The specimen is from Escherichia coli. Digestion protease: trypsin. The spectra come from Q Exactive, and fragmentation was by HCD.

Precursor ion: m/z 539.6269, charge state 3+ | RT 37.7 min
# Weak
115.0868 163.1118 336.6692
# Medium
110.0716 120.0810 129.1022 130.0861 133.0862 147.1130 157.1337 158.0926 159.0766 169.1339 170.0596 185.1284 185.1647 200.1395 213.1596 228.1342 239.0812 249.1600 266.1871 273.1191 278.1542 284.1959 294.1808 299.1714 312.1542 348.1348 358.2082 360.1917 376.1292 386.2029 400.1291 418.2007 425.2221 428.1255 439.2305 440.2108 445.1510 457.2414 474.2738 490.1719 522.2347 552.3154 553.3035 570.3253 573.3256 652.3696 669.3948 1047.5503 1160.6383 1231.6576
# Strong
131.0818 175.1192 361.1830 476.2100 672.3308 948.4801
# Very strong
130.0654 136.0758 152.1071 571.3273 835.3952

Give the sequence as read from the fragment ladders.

Precursor record: m/z 539.6269 | charge 3+ | neutral mass 1615.859 Da.

y series read C-terminus first; origin at water plus a proton (19.018):
y1 175.1192: +156.1014 = R
y 361.1830: +186.0638 = tentatively W, or A + D, or E + G, order unknown
y 476.2100: +115.0270 = D
y 672.3308: +196.1208 = tentatively P + V, order unknown
y 835.3952: +163.0644 = Y
y 948.4801: +113.0849 = L/I
y 1047.5503: +99.0702 = V
y 1160.6383: +113.0880 = L/I
y 1231.6576: +71.0193 = A
Between the last y ion and the whole peptide (MH+): 385.21 = a stretch of undetermined residues

b series, read from the N-terminus, beginning at a proton (1.007):
b2 159.0766: +158.0693 = tentatively A + S, or G + T, order unknown
b3 273.1191: +114.0425 = N
b4 386.2029: +113.0838 = L/I
b5 457.2414: +71.0385 = A
b6 570.3253: +113.0839 = L/I
b7 669.3948: +99.0695 = V

Partial sequence: (158.0693 Da)NLALVLY(196.1208 Da)D(186.0638 Da)R. Leu and Ile weigh the same, so both are written L.

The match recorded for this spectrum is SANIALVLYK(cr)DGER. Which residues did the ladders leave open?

158.0693 = SA (calculated 158.069)
196.1208 = K(cr) (calculated 196.121)
186.0638 = GE (calculated 186.064)
The whole peptide comes to 1615.857 Da, against 1615.859 measured.

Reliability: 99%
Labelled peaks:
a2 131.08
imm Y 136.08
int IA-CO 157.13
y1-NH3 158.09
b2 159.08
y1 175.12
int IA 185.13
int LV-CO 185.16
int NI-CO 200.14
int LV 213.16
int NI 228.13
b3 273.12
int ALV 284.20
int ANI 299.17
int K(cr)D 312.15
y5²⁺ 336.67
a4 358.21
int YK(cr) 360.19
y3 361.18
b4 386.20
y6²⁺ 418.20
b5-H2O 439.23
b5-NH3 440.21
b5 457.24
y4 476.21
b6-H2O 552.32
b6-NH3 553.30
b6 570.33
b7-NH3 652.37
b7 669.39
y5 672.33
y6 835.40
y7 948.48
y8 1047.55
y9 1160.64
y10 1231.66